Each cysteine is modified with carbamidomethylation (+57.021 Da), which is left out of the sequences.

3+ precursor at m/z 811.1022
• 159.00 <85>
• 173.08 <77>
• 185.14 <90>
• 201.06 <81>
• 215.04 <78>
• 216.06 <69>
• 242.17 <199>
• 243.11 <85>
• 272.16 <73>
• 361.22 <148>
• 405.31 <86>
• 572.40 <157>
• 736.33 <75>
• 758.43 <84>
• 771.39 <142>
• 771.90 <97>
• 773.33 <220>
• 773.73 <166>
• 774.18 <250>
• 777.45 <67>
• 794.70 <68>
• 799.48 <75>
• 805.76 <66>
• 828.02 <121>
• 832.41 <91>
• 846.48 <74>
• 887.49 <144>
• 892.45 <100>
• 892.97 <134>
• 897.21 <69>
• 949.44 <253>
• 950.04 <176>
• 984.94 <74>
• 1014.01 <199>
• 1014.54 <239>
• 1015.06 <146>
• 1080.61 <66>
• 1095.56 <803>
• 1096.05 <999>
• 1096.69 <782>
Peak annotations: {"173.08": "y3++", "572.40": "y5", "758.43": "y7", "887.49": "y8", "736.33": "y13++", "771.39": "y14++", "828.02": "y15++", "892.97": "y16++", "949.44": "y17++", "1014.01": "y18++", "1096.05": "y19++", "242.17": "b2", "405.31": "b3", "777.45": "b6", "773.33": "b13++"}
Peptide candidates:
  LKYENELALRQSVEADINGLR, 99%
PTMs: none; Mass error: -0.8 ppm; Backbone bonds with an ion: 11 of 20; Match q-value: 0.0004; Source protein: Keratin, type I cytoskeletal 13 (KRT13, P13646); Location: 192-212; Species: Homo sapiens; Order not fixed by the main ion series: L1-K2, L9-V13, A15-D16, I17-N18, G19-R21

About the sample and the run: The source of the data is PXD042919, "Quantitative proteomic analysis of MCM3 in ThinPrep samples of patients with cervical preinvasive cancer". The sample was taken from Homo sapiens. Enzyme: trypsin. Fragment masses are of low resolution, good to about 0.5 m/z.